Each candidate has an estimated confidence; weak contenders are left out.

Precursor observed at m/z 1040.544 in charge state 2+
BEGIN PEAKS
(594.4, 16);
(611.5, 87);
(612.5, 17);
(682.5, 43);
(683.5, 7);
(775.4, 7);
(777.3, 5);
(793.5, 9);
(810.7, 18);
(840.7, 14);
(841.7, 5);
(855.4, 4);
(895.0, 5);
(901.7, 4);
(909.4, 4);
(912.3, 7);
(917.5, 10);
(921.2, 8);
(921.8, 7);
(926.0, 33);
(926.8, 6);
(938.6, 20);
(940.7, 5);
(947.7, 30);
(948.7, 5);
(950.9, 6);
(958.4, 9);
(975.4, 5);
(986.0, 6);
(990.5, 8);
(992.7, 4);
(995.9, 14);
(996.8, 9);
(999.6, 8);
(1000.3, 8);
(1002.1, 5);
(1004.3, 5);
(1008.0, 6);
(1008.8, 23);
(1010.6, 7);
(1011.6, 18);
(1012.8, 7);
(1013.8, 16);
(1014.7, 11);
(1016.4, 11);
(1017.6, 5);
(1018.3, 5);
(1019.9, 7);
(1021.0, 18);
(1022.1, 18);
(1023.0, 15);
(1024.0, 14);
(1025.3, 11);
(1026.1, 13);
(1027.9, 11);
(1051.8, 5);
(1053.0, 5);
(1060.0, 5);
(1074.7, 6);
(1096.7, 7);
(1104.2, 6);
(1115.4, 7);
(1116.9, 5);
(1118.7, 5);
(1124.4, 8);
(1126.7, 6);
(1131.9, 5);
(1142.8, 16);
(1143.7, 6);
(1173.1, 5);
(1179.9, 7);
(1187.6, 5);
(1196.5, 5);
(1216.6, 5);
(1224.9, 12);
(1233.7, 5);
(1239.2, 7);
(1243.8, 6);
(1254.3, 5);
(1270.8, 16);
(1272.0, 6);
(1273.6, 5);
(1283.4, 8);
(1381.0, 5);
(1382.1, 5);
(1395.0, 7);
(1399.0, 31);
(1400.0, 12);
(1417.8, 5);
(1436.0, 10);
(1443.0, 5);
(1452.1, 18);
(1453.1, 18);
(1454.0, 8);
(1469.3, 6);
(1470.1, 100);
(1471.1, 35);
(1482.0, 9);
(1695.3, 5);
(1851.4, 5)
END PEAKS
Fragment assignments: y5 = 611.5 | y6 = 682.5 | y7 = 810.7 | y8 = 938.6 | y9 = 1051.8 | y10 = 1179.9 | y12 = 1395.0 | y13 = 1482.0 | b9 = 901.7 | b11 = 1142.8 | b12 = 1270.8 | b13 = 1399.0 | b14 = 1470.1 | y5-NH3 = 594.4 | y7-NH3 = 793.5 | y5+i = 612.5 | y6+i = 683.5 | b11+i = 1143.7 | b12+i = 1272.0 | b13+i = 1400.0 | b14+i = 1471.1
Possible identities:
- VIATDVSSQQLQQAPQRPN (confident)
Modified residues: none; Calculated monoisotopic mass: 2079.0709 Da; Cleavages seen: 8 of 18; Peptide ends: one end was not made by the enzyme; Residues whose order the peaks leave open: V1-V6, S8-Q9, P15-N19

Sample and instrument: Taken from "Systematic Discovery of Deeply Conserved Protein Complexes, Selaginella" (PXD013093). Organism of origin: Selaginella moellendorffii. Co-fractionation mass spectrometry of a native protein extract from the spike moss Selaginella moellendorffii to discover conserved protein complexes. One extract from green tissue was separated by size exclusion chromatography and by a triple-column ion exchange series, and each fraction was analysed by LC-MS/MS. Conditions of this sample: run type: fraction series; material: green tissue; extract: native protein extract, size exclusion chromatography; fraction: SEC fraction 26. enzyme=trypsin. Run on Orbitrap Fusion Lumos. Fragments were measured at unit resolution, so match them within 0.5 m/z.